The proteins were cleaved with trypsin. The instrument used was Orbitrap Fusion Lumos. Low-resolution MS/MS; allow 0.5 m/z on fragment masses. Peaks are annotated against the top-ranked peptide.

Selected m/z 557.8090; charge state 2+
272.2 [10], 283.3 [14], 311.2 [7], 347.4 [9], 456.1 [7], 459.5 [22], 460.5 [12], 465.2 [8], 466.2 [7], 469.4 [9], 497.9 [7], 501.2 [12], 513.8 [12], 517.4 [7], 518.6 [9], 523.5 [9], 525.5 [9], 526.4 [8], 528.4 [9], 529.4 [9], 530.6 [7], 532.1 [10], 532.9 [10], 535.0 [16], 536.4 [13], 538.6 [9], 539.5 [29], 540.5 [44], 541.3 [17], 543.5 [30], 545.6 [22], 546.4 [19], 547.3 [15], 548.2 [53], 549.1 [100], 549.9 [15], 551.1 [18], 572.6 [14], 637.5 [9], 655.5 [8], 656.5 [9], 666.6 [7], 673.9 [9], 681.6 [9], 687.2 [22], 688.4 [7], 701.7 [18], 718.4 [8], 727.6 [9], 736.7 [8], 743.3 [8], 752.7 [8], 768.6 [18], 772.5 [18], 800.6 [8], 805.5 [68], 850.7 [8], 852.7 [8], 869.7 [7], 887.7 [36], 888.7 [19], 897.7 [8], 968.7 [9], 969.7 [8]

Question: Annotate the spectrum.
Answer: y(3) at 347.4, y(7) at 800.6, y(8) 2+ at 465.2, y(9) 2+ at 529.4, b(6) at 655.5, b(7) at 768.6, b(8) at 897.7, b(9) at 968.7, y(8)-H2O 2+ at 456.1, b(5)-NH3 at 539.5, b(6)-H2O at 637.5, a(8) at 869.7, precursor-H2O 2+ at 549.1

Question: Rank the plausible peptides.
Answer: GEQIQVLEAK (confidence 99%)

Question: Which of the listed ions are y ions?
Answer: y3, y7, y8 and y9.